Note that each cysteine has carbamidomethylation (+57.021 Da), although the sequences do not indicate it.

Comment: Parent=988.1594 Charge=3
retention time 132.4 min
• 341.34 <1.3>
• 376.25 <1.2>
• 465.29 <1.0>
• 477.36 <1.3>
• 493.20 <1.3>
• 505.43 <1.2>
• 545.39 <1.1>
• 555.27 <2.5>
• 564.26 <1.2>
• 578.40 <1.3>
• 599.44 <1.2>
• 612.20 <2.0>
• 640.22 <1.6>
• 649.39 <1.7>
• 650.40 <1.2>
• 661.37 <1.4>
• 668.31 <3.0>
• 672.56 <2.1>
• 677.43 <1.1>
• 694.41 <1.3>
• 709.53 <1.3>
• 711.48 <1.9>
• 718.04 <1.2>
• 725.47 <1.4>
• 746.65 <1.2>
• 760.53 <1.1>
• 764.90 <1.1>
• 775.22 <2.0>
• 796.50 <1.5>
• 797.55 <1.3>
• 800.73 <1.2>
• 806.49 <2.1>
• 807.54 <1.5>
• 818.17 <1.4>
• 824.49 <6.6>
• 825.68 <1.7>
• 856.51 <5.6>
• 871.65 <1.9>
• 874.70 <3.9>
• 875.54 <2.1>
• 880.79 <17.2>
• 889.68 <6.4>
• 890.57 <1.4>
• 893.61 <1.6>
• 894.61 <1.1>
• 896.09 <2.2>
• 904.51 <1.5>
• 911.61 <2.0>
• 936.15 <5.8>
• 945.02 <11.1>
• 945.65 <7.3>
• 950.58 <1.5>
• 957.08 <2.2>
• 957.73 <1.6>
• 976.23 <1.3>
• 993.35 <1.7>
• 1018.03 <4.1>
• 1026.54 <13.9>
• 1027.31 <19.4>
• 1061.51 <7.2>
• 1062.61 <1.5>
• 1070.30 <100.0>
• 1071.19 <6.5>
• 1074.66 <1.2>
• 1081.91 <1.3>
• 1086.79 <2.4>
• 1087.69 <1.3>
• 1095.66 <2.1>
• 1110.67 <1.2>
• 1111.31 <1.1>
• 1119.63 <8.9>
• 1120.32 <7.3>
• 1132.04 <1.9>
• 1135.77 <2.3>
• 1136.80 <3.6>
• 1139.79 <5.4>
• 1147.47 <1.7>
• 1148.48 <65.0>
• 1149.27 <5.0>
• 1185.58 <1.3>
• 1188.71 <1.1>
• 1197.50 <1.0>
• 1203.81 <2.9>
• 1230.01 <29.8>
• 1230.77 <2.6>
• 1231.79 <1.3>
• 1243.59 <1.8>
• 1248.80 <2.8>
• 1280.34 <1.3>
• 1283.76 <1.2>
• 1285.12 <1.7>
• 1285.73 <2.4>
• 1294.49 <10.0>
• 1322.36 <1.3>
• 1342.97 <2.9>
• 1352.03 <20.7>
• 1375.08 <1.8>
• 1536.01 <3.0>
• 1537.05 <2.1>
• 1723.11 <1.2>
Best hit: FLDEYGVSYEPIDIVQHTPTINEFK[Label:13C(6)15N(2)] (0.99)
Molecular formula: C131[13C]6H200N28[15N]2O43 | Theoretical neutral mass: 2961.4528 Da | Share of listed intensity explained: 61% | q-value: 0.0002 | From protein: Uncharacterized protein (NWMN_0775, A0A0H3KF92) | Location: 19-43 | Order not shown by the fragments: F1-L2, I12-T18, P19-K25
Peak assignments:
m/z 555.27: y14^3
m/z 668.31: b5
m/z 806.49: b7-H2O
m/z 824.49: b7
m/z 825.68: b7 iso1
m/z 856.51: y7
m/z 880.79: y15^2
m/z 936.15: y16-H2O^2
m/z 945.02: y16^2
m/z 1026.54: y17^2
m/z 1070.30: y18^2
m/z 1119.63: y19^2
m/z 1148.48: y20^2
m/z 1230.01: y21^2
m/z 1294.49: y22^2
m/z 1352.03: y23^2

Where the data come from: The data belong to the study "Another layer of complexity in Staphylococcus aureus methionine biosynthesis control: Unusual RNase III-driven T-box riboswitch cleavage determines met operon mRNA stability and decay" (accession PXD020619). Sampled organism(s): Staphylococcus aureus subsp. aureus str. Newman. Proteolysis: trypsin. Fragmentation | CID. Low-resolution MS/MS; allow 0.5 m/z on fragment masses.